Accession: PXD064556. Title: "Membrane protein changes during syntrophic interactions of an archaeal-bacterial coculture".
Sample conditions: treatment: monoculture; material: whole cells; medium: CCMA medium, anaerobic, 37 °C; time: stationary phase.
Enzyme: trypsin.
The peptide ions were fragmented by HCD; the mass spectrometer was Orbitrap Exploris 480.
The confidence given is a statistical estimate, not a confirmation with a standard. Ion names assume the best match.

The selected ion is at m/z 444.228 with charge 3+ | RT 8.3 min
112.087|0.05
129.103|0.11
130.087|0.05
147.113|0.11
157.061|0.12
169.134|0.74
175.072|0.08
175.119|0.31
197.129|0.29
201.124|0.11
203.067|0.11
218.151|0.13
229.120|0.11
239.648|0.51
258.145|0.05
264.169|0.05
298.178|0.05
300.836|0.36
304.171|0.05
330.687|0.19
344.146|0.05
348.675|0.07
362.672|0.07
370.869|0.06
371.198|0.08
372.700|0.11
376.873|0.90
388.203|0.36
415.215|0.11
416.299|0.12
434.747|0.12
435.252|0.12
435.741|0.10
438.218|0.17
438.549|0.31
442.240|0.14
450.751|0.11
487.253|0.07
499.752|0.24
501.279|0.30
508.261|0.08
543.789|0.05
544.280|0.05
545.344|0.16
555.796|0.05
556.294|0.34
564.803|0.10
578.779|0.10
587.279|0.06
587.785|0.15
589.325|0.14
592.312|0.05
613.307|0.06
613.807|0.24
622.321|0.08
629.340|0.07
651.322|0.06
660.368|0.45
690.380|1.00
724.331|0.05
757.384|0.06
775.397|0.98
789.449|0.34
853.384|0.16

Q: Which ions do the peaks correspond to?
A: 175.119: y1, 239.648: y3 2+, 304.171: y4 2+, 372.700: y5 2+, 450.751: y6 2+, 508.261: y7 2+, 564.803: y8 2+, 376.873: y8 3+, 622.321: y9 2+, 415.215: y9 3+, 203.067: b2, 587.279: b5, 724.331: b6, 362.672: b6 2+, 853.384: b7, 578.779: b9 2+, 589.325: y4-H2O, 442.240: y6-NH3 2+, 499.752: y7-NH3 2+, 555.796: y8-H2O 2+, 556.294: y8-NH3 2+, 613.307: y9-H2O 2+, 613.807: y9-NH3 2+, 175.072: a2, 438.218: prec-H2O 3+, 438.549: prec-NH3 3+, 344.146: internal-DID, 112.087: imm. R-NH3

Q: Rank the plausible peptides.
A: SDIDRHEFRR
Confidence in the match: 99%